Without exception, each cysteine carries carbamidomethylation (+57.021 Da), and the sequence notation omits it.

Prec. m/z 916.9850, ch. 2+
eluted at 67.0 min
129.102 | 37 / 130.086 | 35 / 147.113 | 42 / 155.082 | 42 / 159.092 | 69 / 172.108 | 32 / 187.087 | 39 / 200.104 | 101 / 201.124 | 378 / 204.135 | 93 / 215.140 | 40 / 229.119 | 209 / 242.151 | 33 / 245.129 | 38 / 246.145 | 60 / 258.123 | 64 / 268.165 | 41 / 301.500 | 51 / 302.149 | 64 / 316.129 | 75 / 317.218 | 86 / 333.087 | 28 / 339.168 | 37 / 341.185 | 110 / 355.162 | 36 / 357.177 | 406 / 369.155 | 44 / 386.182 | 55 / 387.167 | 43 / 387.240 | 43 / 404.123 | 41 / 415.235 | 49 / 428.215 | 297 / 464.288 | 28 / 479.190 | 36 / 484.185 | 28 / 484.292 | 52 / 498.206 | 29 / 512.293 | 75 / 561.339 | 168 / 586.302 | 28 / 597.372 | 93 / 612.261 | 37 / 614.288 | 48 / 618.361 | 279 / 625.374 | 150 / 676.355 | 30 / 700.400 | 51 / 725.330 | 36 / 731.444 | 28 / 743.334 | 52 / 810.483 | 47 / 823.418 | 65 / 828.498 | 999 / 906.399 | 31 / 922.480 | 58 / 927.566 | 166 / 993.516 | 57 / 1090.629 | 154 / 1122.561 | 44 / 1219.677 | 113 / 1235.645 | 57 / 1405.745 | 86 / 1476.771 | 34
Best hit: DLQAWEYVPLGPFLGK, probability 0.50; else DIQAWEYVPLGPFLGK, probability 0.50
Observed mass: 1831.955 Da
Assignments for the leading candidate: 129.102 [y1-H2O] | 130.086 [y1-NH3] | 147.113 [y1] | 155.082 [GP internal] | 159.092 [imm W] | 172.108 [QA-CO internal] | 200.104 [QA internal] | 201.124 [a2] | 204.135 [y2] | 229.119 [b2] | 242.151 [LQ internal] | 245.129 [PF internal] | 258.123 [AW internal] | 268.165 [PLG internal] | 302.149 [GPF internal] | 316.129 [WE internal] | 317.218 [y3] | 339.168 [b3-H2O] | 357.177 [b3] | 369.155 [AWE-H2O internal] | 386.182 [QAW internal] | 387.167 [AWE internal] | 415.235 [LGPF internal] | 428.215 [b4] | 464.288 [y4] | 479.190 [WEY internal] | 561.339 [y5] | 586.302 [a5] | 614.288 [b5] | 618.361 [y6] | 625.374 [PLGPFL internal] | 725.330 [b6-H2O] | 731.444 [y7] | 743.334 [b6] | 828.498 [y8] | 906.399 [b7] | 927.566 [y9] | 1090.629 [y10] | 1219.677 [y11] | 1405.745 [y12]

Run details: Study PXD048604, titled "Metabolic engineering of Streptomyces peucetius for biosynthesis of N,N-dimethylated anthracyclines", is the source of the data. The analysed material came from Streptomyces peucetius subsp. caesius. The proteins had been digested by trypsin. These are HCD spectra acquired on Q Exactive HF.